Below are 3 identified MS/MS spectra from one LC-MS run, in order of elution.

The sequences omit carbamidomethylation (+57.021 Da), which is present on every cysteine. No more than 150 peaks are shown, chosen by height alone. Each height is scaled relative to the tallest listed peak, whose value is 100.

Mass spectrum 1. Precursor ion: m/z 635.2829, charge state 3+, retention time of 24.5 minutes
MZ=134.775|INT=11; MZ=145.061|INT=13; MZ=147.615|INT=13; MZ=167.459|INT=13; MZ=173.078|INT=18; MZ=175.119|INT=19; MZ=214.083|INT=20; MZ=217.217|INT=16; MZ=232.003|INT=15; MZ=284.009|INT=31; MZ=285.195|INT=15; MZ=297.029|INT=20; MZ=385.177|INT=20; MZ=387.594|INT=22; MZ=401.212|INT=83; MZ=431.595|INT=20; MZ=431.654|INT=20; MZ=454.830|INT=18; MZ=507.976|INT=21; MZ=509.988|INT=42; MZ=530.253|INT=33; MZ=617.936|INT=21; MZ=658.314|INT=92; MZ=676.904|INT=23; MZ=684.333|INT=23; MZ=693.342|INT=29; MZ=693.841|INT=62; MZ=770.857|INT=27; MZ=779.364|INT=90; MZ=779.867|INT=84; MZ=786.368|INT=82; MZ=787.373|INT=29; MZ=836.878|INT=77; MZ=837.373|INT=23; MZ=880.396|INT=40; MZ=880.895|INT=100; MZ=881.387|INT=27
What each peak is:
- 658.314: y5
- 779.364: y13^2+
- 779.867: y13^2+ M+1
- 401.212: y3
- 786.368: y6
- 836.878: y14^2+
- 880.396: y15^2+
- 530.253: y4
- 693.342: y11^2+
- 787.373: y6 M+1
- 770.857: y13-NH3^2+
- 837.373: y14^2+ M+1
- 684.333: y11-H2O^2+
- 214.083: b3-H2O
- 385.177: y6-NH3^2+
- 175.119: y1
- 145.061: b2
ID: GSSDGDQRESVQQEPER - confident, 99%

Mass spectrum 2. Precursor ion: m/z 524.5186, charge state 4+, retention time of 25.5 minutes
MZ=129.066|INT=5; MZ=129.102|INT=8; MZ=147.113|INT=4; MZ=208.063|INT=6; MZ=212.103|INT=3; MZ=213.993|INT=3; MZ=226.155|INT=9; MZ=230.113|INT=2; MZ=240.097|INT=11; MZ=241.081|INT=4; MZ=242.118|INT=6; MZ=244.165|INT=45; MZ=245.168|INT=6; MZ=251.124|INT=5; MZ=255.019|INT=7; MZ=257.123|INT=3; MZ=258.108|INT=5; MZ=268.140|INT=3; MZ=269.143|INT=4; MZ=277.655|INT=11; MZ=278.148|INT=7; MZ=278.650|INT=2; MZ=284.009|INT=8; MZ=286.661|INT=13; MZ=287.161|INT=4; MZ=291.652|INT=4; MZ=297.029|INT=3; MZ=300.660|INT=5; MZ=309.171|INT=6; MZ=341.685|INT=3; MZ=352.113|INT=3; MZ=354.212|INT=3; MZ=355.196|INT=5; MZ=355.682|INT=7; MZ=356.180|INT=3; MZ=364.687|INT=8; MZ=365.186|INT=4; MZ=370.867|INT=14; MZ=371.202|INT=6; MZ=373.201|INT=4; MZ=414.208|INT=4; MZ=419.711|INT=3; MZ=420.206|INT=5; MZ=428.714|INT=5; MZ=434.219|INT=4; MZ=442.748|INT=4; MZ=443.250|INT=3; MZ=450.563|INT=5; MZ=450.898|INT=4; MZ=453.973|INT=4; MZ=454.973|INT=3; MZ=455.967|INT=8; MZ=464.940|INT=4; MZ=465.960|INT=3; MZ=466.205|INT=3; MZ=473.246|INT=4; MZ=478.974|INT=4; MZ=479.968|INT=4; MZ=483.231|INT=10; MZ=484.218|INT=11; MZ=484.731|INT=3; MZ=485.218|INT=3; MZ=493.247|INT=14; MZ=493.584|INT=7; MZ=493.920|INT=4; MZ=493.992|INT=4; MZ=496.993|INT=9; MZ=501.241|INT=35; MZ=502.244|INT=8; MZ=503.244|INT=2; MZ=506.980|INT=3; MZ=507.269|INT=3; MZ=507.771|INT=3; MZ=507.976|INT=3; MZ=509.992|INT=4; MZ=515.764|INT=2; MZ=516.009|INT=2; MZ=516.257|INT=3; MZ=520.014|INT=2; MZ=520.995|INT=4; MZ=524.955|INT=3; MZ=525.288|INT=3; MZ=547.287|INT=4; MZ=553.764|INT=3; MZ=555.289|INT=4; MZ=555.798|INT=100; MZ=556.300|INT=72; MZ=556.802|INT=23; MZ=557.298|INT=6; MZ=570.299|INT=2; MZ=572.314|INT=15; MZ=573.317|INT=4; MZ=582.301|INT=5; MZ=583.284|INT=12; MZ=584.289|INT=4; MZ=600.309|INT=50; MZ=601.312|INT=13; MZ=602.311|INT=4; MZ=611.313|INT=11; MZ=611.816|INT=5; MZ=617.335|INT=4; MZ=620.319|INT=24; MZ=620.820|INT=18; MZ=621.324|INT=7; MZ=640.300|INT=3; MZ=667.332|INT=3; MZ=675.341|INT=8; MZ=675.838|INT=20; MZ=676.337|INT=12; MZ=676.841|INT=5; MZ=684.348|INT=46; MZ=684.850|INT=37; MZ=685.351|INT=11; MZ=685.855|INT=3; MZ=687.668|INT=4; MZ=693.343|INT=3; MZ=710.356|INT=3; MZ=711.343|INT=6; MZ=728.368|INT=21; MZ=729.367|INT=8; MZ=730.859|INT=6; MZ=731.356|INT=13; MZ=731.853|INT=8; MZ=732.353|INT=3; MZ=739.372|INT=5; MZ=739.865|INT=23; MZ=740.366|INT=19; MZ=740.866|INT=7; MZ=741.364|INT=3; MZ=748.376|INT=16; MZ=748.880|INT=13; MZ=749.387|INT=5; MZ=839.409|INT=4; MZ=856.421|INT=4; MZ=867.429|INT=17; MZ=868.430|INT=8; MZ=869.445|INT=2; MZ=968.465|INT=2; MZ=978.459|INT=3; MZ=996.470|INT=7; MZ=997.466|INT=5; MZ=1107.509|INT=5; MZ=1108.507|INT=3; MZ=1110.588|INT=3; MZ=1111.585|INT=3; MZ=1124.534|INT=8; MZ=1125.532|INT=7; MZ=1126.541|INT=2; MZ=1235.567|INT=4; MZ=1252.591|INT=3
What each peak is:
- 555.798: y9^2+
- 556.300: y9^2+ M+1
- 600.309: b5
- 244.165: y2
- 501.241: b4
- 620.319: y10^2+
- 556.802: y9^2+ M+2
- 728.368: b6
- 675.838: y11-NH3^2+
- 620.820: y10^2+ M+1
- 748.376: y12^2+
- 572.314: a5
- 370.867: y9^3+
- 748.880: y12^2+ M+1
- 601.312: b5 M+1
- 583.284: b5-NH3
- 676.337: y11-NH3^2+ M+1
- 240.097: int. QE-H2O
- 611.313: y10-H2O^2+
- 484.218: b4-NH3
- 483.231: b4-H2O
- 226.155: y2-H2O
- 364.687: b6^2+
- 729.367: b6 M+1
- 129.102: y1-H2O
- 502.244: b4 M+1
- 621.324: y10^2+ M+2
- 355.682: b6-H2O^2+
- 557.298: y9^2+ M+3
- 711.343: b6-NH3
- 245.168: y2 M+1
- 242.118: b4-H2O^2+
- 371.202: y9^3+ M+1
- 739.372: y12-H2O^2+
- 582.301: b5-H2O
- 355.196: y3-NH3
- 749.387: y12^2+ M+2
- 251.124: b4^2+
- 258.108: int. QE
- 611.816: y10-H2O^2+ M+1
- 676.841: y11-NH3^2+ M+2
- 420.206: b7-NH3^2+
- 428.714: b7^2+
- 300.660: b5^2+
- 856.421: b7
- 365.186: b6^2+ M+1
- 573.317: a5 M+1
- 547.287: y9-NH3^2+
- 147.113: y1
- 442.748: y7^2+
- 291.652: b5-H2O^2+
- 584.289: b5-NH3 M+1
- 602.311: b5 M+2
- 414.208: b3
- 473.246: a4
- 356.180: b6-H2O^2+ M+1
- 419.711: b7-H2O^2+
- 268.140: b2-NH3
- 354.212: y3-H2O
- 257.123: int. QQ
- 507.269: y8^2+
- 640.300: int. PEREQ
- 485.218: b4-NH3 M+1
- 1111.585: y9 M+1
- 1110.588: y9
- 443.250: y7^2+ M+1
- 710.356: b6-H2O
- 507.771: y8^2+ M+1
- 520.014: precursor-H2O^4+
- 230.113: int. QE-CO
- 503.244: b4 M+2
ID: QRESVQQEPEREQVQPK - confident, 99%

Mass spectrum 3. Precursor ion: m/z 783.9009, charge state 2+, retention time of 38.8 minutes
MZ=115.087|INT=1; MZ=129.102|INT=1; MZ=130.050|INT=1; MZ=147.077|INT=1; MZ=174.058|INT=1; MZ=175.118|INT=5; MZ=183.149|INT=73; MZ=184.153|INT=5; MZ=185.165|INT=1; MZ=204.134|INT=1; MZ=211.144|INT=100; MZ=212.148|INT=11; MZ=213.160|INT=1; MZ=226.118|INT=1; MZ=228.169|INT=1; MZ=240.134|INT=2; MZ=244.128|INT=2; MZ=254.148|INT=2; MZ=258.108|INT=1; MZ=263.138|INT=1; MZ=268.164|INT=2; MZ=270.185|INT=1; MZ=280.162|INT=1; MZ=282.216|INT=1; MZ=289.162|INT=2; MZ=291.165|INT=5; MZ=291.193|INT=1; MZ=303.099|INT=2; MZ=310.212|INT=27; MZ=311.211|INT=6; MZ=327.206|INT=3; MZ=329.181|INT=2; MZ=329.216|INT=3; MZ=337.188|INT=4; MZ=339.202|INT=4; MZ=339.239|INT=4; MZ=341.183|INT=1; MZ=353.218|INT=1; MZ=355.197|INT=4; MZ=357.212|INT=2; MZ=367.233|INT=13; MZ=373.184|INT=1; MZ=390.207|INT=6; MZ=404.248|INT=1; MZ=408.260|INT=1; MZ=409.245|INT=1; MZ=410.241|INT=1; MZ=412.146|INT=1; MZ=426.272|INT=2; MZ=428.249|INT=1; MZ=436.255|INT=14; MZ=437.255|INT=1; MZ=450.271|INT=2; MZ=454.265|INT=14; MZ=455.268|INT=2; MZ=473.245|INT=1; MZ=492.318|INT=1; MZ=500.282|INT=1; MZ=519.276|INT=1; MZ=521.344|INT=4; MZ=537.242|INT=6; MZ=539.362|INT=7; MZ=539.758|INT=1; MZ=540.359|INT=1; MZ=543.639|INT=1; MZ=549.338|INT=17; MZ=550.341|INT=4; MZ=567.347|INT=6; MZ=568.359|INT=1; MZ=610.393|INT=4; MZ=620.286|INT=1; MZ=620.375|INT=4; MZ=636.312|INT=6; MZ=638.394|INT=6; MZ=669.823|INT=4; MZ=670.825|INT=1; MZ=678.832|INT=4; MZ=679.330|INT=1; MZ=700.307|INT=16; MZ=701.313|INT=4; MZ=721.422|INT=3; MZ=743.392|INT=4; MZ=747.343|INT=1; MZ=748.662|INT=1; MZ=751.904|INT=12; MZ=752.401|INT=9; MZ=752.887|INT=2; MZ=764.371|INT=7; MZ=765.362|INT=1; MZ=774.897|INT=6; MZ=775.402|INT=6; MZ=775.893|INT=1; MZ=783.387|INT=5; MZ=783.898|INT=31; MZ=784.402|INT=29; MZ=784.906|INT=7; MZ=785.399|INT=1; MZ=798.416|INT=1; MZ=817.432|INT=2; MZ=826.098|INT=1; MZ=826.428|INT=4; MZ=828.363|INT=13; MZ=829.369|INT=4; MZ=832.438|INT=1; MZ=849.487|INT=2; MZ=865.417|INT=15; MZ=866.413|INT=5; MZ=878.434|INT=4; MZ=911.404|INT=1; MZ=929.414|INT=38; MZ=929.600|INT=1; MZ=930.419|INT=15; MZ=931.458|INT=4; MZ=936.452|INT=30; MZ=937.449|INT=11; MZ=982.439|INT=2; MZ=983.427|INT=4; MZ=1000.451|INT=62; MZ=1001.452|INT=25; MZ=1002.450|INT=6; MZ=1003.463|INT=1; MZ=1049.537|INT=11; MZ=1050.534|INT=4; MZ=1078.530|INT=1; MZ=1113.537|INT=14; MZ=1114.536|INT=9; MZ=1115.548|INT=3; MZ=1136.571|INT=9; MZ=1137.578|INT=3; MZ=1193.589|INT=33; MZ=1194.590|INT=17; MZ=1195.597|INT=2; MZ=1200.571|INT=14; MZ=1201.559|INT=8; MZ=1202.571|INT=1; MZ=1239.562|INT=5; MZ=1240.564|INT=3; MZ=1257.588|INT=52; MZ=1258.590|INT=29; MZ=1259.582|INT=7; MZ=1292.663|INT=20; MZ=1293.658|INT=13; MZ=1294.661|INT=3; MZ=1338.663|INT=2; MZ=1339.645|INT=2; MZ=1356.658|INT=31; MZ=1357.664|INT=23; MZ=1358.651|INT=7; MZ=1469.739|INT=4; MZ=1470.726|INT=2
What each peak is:
- 211.144: b2
- 183.149: a2
- 1000.451: y8
- 1257.588: y11
- 929.414: y7
- 1193.589: y11-CH4SO
- 783.898: precursor^2+
- 1356.658: y12
- 936.452: y8-CH4SO
- 1258.590: y11 M+1
- 784.402: precursor^2+ M+1
- 310.212: b3
- 1001.452: y8 M+1
- 1357.664: y12 M+1
- 1292.663: y12-CH4SO
- 549.338: b6-H2O
- 1194.590: y11-CH4SO M+1
- 700.307: y5
- 865.417: y7-CH4SO
- 930.419: y7 M+1
- 1200.571: y10
- 1113.537: y9
- 454.265: b5
- 436.255: b5-H2O
- 828.363: y6
- 367.233: b4
- 1293.658: y12-CH4SO M+1
- 751.904: precursor-CH4SO^2+
- 1049.537: y9-CH4SO
- 937.449: y8-CH4SO M+1
- 212.148: b2 M+1
- 752.401: precursor-CH4SO^2+ M+1
- 1136.571: y10-CH4SO
- 1114.536: y9 M+1
- 784.906: precursor^2+ M+2
- 764.371: y6-CH4SO
- 567.347: b6
- 775.402: precursor-H2O^2+ M+1
- 537.242: y4
- 1002.450: y8 M+2
- 390.207: y3
- 774.897: precursor-H2O^2+
- 636.312: y5-CH4SO
- 184.153: a2 M+1
- 866.413: y7-CH4SO M+1
- 175.118: y1
- 829.369: y6 M+1
- 1469.739: y13
- 550.341: b6-H2O M+1
- 1050.534: y9-CH4SO M+1
- 701.313: y5 M+1
- 620.375: b7-H2O
- 678.832: y12^2+
- 339.239: a4
- 983.427: y8-NH3
- 669.823: y12-H2O^2+
- 1294.661: y12-CH4SO M+2
- 721.422: b8-H2O
- 1137.578: y10-CH4SO M+1
- 1115.548: y9 M+2
- 289.162: y2
- 982.439: y8-H2O
- 329.181: int. GSIA
- 244.128: int. VGS
- 1195.597: y11-CH4SO M+2
- 357.212: int. LVGS
- 426.272: a5
- 849.487: b9-H2O
- 455.268: b5 M+1
- 373.184: y3-NH3
- 226.118: int. VGS-H2O
- 679.330: y12^2+ M+1
- 911.404: y7-H2O
- 185.165: int. LV-CO
- 213.160: int. LV
- 282.216: a3
- 473.245: y4-CH4SO
- 620.286: y11-H2O^2+
- 437.255: b5-H2O M+1
ID: PLVGSIATQYM(ox)TNR - confident, 99%

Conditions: organism=Homo sapiens. Fragmentation was carried out by HCD.